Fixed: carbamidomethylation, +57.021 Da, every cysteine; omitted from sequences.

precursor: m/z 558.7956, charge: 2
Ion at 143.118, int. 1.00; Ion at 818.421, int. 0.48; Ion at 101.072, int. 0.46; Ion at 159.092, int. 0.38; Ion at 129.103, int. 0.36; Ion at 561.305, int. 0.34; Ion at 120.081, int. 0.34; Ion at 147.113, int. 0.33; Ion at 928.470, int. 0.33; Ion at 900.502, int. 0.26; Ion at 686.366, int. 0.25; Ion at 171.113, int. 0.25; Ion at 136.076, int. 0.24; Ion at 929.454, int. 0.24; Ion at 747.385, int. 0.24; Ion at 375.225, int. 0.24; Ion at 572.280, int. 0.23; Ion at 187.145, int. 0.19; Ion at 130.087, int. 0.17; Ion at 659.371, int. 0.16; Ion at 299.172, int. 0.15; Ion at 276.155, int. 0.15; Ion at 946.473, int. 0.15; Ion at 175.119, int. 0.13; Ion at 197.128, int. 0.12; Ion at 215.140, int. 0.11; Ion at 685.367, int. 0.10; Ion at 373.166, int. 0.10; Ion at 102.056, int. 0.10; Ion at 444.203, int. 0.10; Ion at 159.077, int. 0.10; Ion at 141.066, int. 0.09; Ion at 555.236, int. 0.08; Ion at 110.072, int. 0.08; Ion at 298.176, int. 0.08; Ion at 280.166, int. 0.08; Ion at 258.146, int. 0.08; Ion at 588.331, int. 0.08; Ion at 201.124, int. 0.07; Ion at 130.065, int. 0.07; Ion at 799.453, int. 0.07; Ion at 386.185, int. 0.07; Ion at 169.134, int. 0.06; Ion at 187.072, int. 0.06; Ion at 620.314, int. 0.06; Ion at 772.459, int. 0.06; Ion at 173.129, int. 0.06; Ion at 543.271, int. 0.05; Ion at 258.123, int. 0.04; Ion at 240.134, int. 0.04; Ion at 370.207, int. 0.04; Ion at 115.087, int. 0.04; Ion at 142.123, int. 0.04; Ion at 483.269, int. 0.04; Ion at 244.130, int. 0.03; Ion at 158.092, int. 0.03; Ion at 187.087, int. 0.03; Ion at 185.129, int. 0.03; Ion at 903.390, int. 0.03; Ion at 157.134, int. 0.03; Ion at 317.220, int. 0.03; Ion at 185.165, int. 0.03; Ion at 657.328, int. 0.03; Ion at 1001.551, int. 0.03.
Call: GLQAWWVEK (99%)
PTMs: none; Calculated mass: 1115.5764 Da; Share of listed intensity explained: 61%; Bond coverage: 7 of 8; Source protein: Retrotransposon hot spot (RHS) protein, putative (3B10.180, Q584M8); Protein positions: 301-309; Measured neutral mass: 1115.577 Da
Identified fragments: immonium Q = 101.072; immonium E = 102.056; y1-H2O = 129.103; y1-NH3 = 130.087; a2 = 143.118; y1 = 147.113; immonium W = 159.092; b2 = 171.113; AW internal = 258.123; y2-H2O = 258.146; y2 = 276.155; b3 = 299.172; b4 = 370.207; WW internal = 373.166; y3 = 375.225; QAW internal = 386.185; AWW internal = 444.203; AWWV internal = 543.271; y4 = 561.305; y5 = 747.385; y6 = 818.421; y7-H2O = 928.470; y7-NH3 = 929.454; y7 = 946.473

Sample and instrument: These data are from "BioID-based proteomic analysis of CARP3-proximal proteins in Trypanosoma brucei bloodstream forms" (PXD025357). Source species: Trypanosoma brucei. Sample conditions: material: cells; time: bloodstream form. Peptides were generated by digestion with trypsin. Tandem mass spectra were obtained on Q Exactive. Fragment m/z values are singly charged equivalents where a charge could be assigned, and as recorded otherwise.